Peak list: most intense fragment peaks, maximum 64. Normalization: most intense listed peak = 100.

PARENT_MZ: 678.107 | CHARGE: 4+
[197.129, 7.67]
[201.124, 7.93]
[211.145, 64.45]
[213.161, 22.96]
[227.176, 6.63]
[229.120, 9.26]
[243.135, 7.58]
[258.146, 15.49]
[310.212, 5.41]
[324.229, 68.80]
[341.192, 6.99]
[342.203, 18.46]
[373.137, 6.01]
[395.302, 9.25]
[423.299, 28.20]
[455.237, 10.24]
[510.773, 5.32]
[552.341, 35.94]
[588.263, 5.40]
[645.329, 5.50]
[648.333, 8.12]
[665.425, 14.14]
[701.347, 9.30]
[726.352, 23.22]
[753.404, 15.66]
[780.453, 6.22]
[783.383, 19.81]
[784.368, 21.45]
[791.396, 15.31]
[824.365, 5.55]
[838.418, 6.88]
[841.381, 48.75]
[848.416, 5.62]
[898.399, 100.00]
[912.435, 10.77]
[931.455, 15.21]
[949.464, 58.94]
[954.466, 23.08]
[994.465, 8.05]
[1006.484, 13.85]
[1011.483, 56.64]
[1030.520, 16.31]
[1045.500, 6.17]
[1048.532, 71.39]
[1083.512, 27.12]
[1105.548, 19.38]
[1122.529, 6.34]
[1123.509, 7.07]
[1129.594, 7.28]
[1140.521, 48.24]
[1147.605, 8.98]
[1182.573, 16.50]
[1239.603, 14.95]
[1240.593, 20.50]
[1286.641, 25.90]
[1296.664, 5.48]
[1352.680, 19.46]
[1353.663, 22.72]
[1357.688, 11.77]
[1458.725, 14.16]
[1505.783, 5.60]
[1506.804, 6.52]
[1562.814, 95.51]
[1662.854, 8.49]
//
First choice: unidentified
Precursor neutral mass: 2708.399 Da

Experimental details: Origin (species): Flavobacterium johnsoniae. Conditions of this sample: strain: CJ1827 (streptomycin-resistant derivative of ATCC 17061); material: cell lysate; medium: Casitone Yeast Extract (CYE); extract: anti-GFP co-immunoprecipitation after DSSO cross-linking. The protein sample was treated with trypsin for digestion. Mass spectrometer: Q Exactive Plus. Note that fragments of known charge are reported as if singly charged.